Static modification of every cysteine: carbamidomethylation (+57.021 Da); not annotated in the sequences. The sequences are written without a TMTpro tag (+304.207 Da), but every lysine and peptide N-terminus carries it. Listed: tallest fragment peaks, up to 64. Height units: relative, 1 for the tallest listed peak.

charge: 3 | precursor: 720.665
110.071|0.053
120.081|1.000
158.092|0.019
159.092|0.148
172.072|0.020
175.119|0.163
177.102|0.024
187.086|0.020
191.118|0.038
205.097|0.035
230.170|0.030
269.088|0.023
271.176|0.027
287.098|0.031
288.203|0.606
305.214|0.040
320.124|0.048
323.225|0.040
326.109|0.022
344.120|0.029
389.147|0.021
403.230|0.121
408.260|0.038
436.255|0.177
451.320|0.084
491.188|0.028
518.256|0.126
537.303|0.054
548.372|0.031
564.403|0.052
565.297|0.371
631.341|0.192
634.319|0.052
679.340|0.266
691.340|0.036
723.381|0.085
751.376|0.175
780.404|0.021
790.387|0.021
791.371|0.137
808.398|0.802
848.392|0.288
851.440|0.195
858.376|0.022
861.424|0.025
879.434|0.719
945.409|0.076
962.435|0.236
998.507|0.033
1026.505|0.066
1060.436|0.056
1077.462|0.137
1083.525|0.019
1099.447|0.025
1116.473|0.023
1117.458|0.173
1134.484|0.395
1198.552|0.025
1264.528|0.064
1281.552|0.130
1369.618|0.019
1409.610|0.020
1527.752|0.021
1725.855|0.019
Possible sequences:
1) MEWGAFGDNGCLDDIR	80%
2) MEWGAFGDNGCLDDLR	15%
Interpreted peaks for the first candidate:
110.071|0.053 none
120.081|1.000 Imm-F
158.092|0.019 y1-NH3+
159.092|0.148 Imm-W
172.072|0.020 internal NG
175.119|0.163 y1+
177.102|0.024 internal FG-CO
187.086|0.020 none
191.118|0.038 none
205.097|0.035 internal FG
230.170|0.030 none
269.088|0.023 none
271.176|0.027 y2-NH3+
287.098|0.031 internal GDN
288.203|0.606 y2+
305.214|0.040 cleaved tag
320.124|0.048 internal FGD
323.225|0.040 none
326.109|0.022 none
344.120|0.029 internal GDNG
389.147|0.021 internal CLD
403.230|0.121 y3+
408.260|0.038 a1+
436.255|0.177 b1+
451.320|0.084 none
491.188|0.028 none
518.256|0.126 y4+
537.303|0.054 a2+
548.372|0.031 none
564.403|0.052 none
565.297|0.371 b2+
631.341|0.192 y5+
634.319|0.052 none
679.340|0.266 none
691.340|0.036 none
723.381|0.085 a3+
751.376|0.175 b3+
780.404|0.021 a4+
790.387|0.021 b4-H2O+
791.371|0.137 y6+
808.398|0.802 b4+
848.392|0.288 y7+
851.440|0.195 a5+
858.376|0.022 none
861.424|0.025 b5-H2O+
879.434|0.719 b5+
945.409|0.076 y8-NH3+
962.435|0.236 y8+
998.507|0.033 a6+
1026.505|0.066 b6+
1060.436|0.056 y9-NH3+
1077.462|0.137 y9+
1083.525|0.019 b7+
1099.447|0.025 none
1116.473|0.023 y10-H2O+
1117.458|0.173 y10-NH3+
1134.484|0.395 y10+
1198.552|0.025 b8+
1264.528|0.064 y11-NH3+
1281.552|0.130 y11+
1369.618|0.019 b10+
1409.610|0.020 y13+
1527.752|0.021 none
1725.855|0.019 none

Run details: Organism(s): Rattus norvegicus. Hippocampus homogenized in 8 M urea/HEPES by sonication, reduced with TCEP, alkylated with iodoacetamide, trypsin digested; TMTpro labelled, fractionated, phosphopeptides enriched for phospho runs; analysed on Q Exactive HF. Recorded for this sample: material: hippocampus; time: young adult (8 weeks old at start); tmt mix: ethanol gavage and water gavage rats; fraction: 20. The peptides come from proteins digested with trypsin. Spectrometer: Q Exactive HF.